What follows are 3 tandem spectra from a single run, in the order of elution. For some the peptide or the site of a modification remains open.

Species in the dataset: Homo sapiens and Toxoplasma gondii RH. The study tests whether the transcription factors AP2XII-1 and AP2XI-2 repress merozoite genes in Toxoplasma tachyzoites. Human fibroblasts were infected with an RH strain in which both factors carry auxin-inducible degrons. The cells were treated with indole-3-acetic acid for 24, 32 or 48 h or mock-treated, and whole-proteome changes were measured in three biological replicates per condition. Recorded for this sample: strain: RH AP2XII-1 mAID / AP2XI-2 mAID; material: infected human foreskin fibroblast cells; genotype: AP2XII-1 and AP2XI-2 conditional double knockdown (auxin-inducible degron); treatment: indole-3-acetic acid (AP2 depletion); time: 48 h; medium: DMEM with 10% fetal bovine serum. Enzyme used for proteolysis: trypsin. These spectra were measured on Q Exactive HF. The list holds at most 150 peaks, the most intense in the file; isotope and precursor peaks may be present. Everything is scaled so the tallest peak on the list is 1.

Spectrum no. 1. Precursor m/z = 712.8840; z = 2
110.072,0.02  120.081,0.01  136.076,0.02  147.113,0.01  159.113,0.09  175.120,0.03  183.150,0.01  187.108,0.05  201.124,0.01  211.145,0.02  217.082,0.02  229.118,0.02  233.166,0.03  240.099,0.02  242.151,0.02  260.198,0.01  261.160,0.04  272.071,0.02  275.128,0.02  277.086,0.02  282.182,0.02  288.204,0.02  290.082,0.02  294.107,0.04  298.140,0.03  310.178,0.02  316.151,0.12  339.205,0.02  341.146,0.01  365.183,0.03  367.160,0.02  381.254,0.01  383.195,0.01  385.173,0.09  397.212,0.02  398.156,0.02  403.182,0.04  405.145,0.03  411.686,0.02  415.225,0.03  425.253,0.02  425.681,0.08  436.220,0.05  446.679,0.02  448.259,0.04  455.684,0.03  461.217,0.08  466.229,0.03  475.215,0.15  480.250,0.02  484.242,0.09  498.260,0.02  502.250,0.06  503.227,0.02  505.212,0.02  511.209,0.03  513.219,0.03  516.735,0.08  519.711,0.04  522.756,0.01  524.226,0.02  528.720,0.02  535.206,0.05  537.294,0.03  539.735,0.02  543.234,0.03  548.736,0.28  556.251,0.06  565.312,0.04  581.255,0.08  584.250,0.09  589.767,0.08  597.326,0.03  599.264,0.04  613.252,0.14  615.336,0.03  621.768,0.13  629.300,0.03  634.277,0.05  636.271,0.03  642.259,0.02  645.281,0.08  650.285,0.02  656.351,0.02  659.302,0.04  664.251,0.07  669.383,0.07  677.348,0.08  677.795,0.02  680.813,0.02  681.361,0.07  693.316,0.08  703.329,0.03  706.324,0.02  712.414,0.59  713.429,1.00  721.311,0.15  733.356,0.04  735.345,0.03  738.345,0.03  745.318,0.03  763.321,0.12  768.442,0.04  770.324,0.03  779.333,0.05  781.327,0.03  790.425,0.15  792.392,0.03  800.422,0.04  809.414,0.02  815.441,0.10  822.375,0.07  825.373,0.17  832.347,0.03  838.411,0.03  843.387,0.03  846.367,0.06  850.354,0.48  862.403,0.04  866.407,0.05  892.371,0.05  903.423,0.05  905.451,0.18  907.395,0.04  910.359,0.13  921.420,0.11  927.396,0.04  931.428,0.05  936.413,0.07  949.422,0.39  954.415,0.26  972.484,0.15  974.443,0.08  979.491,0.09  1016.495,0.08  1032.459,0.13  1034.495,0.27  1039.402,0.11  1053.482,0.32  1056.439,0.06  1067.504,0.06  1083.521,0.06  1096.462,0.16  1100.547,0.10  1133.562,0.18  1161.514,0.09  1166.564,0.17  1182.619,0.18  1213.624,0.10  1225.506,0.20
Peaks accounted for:
136.08,immonium Y
147.11,y_1
183.15,a_2
211.15,b_2
310.18,y_2
681.36,y_6
792.39,y_7-17
800.42,b_7
809.41,y_7
972.48,y_8
1083.52,y_9-17
1100.55,y_9
1213.62,y_10
Match: LPLQYQGSQVYK picked at isotope +1
Chance of being right: 65%
Alternatives: something else (35%)
Neutral mass: 1423.753 Da (M+1 peak)

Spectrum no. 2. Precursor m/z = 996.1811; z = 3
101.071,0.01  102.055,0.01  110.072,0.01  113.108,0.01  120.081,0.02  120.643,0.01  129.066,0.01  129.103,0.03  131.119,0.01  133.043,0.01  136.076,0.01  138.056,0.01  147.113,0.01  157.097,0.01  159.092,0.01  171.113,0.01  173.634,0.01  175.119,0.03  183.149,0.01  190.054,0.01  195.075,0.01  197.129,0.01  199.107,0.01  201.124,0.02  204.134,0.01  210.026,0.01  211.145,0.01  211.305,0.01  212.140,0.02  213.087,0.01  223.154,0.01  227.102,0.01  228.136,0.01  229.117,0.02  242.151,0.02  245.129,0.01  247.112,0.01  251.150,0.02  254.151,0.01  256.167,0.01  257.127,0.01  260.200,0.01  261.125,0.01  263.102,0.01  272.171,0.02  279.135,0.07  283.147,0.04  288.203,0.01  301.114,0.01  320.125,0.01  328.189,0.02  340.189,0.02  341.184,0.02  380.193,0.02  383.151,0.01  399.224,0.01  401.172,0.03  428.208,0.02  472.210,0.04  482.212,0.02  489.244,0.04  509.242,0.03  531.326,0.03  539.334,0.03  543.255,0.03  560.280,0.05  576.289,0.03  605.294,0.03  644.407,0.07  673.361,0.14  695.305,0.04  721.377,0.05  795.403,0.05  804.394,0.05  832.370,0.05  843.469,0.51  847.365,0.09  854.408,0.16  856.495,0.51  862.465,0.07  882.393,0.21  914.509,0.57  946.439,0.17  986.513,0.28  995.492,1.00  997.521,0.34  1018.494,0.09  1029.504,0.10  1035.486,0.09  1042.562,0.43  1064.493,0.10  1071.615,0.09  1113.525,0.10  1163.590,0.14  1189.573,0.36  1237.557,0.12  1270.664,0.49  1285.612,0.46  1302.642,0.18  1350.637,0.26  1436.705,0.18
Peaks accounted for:
101.07,immonium Q
110.07,immonium H
129.07,int. AG
133.04,immonium C(cam)
171.11,int. GI
175.12,y_1
183.15,int. PL-28
201.12,int. DI-28
211.15,int. PL
223.15,int. IH-28
229.12,int. DI
242.15,int. LQ
245.13,y_4(2+)
251.15,int. IH
256.17,int. LAA
257.13,int. ANA
301.11,int. QGD
401.17,b_4
472.21,b_5
489.24,y_4
543.26,y_5-17
560.28,y_5
673.36,y_6
843.47,y_8
882.39,b_8
914.51,y_9
1042.56,y_10
1189.57,b_11
1270.66,y_12
1285.61,b_12-17
1302.64,b_12
Match: TNANAIHC(+57.02)PPLLQGDIDLQAGILAAQDR picked at isotope +1
Chance of being right: 85%
Alternatives: something else (15%)
Molecular formula: C127H209N39O42S
Explained intensity: 43%
Bonds covered: 13 of 27
Neutral mass: 2985.521 Da (M+1 peak)

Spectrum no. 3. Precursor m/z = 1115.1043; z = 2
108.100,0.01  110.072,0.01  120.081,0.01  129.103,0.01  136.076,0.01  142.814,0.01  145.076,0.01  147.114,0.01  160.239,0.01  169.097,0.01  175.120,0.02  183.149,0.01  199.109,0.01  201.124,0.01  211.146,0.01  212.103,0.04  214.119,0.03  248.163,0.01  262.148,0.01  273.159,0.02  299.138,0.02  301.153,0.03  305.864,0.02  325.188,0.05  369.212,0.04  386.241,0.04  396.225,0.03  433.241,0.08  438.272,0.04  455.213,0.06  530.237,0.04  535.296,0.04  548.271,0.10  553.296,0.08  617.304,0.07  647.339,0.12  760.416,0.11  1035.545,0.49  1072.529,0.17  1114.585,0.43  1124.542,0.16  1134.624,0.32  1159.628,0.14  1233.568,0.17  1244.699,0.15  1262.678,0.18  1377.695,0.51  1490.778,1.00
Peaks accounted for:
120.08,immonium F
129.10,y_1-18
147.11,y_1
201.12,int. LS
212.10,int. PN
214.12,b_3
248.16,y_2
299.14,int. SPN
325.19,int. PNI
396.23,b_5-18
433.24,y_4
438.27,int. PNIL
548.27,y_5
553.30,int. PNILD
647.34,y_6
760.42,y_7
1035.55,y_9
1134.62,y_10
1262.68,y_11
1377.70,y_12
1490.78,y_13
Match: GGVLSPNILDQVFQLVDGQTK picked at isotope +1
Chance of being right: 98%
Molecular formula: C99H162N26O32
Explained intensity: 66%
Bonds covered: 12 of 20
Neutral mass: 2228.194 Da (M+1 peak)